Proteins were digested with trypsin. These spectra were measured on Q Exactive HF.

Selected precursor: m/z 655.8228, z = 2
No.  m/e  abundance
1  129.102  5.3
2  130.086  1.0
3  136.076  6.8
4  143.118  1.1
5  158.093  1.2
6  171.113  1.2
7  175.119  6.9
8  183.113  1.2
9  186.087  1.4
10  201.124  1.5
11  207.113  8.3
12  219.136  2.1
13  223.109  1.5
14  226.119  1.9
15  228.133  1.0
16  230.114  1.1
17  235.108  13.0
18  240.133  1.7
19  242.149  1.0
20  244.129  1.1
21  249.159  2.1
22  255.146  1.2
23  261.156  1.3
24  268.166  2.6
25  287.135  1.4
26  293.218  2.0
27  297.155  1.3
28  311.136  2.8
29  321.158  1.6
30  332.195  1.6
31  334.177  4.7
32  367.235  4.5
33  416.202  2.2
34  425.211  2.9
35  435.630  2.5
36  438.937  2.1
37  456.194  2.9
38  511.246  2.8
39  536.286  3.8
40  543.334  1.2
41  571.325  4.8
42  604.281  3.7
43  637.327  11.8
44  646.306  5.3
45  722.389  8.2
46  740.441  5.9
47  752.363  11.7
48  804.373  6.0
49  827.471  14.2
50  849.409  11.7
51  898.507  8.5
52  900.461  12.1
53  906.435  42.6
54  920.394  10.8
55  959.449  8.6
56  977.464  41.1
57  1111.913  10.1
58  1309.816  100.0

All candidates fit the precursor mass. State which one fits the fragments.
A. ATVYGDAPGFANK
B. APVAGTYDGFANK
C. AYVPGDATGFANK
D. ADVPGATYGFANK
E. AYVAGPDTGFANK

E, that is, AYVAGPDTGFANK. Matched fragment ions of the b and y series: 3 for A, 4 for B, 7 for C, 4 for D and 11 for E.

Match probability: 0.99
Explained peaks: 129.10 = y1-H2O; 130.09 = y1-NH3; 136.08 = imm Y; 143.12 = int. VA-CO; 158.09 = int. AN-CO; 171.11 = int. VA; 186.09 = int. AN; 207.11 = a2; 226.12 = int. AGP; 228.13 = int. VAG; 235.11 = b2; 244.13 = y2-NH3; 261.16 = y2; 332.20 = y3; 334.18 = b3; 416.20 = y8-H2O^2; 425.21 = y8^2; 536.29 = y5; 637.33 = y6; 752.36 = y7; 849.41 = y8; 906.44 = y9; 959.45 = y10-H2O; 977.46 = y10